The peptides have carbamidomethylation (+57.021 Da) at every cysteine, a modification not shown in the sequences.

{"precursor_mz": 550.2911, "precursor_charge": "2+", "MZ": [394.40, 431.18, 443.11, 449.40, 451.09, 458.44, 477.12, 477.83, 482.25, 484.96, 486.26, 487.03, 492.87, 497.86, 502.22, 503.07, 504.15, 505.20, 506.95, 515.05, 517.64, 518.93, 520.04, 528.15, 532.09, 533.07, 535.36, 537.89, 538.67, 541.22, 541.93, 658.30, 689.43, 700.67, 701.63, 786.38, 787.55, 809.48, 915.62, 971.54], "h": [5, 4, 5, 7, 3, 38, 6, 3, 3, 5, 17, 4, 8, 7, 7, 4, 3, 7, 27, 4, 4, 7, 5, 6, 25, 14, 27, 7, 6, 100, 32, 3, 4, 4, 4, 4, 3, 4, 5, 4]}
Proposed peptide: AP[Oxidation]EPEK[Oxidation]P[Oxidation]KR - 45% or AP[Oxidation]EP[Oxidation]EK[Oxidation]PKR - 15%
Neutral mass: 1098.568 Da
Explained peaks for the first candidate: 458.44: y7^2+ | 541.22: prec-18^2+ | 689.43: y5 | 786.38: y6 | 915.62: y7

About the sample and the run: Organism: Homo sapiens. Instrument | LTQ FT. The fragment scans are low resolution (about ±0.5 m/z).